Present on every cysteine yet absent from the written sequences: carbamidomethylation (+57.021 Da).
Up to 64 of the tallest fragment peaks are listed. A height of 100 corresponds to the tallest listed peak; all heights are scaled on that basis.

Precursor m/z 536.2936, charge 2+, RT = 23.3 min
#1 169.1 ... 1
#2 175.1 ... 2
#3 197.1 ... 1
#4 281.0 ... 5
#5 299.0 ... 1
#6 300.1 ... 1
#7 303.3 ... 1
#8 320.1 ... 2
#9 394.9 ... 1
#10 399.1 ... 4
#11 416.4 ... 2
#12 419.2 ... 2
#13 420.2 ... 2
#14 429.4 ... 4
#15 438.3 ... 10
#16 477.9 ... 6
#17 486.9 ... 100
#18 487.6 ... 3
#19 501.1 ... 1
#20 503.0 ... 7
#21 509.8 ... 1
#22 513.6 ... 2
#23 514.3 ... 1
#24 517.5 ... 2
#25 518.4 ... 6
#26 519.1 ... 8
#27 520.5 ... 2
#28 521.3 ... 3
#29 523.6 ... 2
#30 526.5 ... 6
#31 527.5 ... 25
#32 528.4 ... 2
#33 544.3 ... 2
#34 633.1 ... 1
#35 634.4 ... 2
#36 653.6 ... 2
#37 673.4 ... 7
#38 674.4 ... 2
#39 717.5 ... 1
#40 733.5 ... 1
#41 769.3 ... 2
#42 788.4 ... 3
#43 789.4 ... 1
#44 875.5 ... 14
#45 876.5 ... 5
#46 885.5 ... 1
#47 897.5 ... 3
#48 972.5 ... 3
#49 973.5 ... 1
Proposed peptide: VPSDEQIKR
Match confidence: confident, 99%
Other contenders: none
Chemical formula: C45H78N14O16; Monoisotopic mass: 1070.5720 Da; Explained intensity: 70%; Bond coverage: 6 of 8; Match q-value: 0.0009; Protein match: Putative isocitrate lyase subunit A (aceAa, O07718); Location: 224-232; Protein's organism: Mycobacterium tuberculosis; Precursor neutral mass: 1070.573 Da; Specificity: one end was not made by the enzyme
Peak annotations: 175.1 y(1) | 399.1 b(4) | 429.4 y(7)-H2O++ | 438.3 y(7)++ | 486.9 y(8)++ | 527.5 prec-H2O++ | 544.3 y(4) | 673.4 y(5) | 674.4 y(5) iso1 | 788.4 y(6) | 789.4 y(6) iso1 | 875.5 y(7) | 876.5 y(7) iso1 | 897.5 b(8) | 972.5 y(8) | 973.5 y(8) iso1

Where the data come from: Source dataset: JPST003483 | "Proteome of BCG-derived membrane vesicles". The sample was taken from Mycobacterium tuberculosis variant bovis BCG. Recorded for this sample: strain: BCG; material: membrane vesicles; extract: SDS-PAGE in-gel tryptic digest. Cleaved with trypsin. MS used: LTQ Orbitrap Velos Pro. Fragment m/z values are accurate only to about 0.5.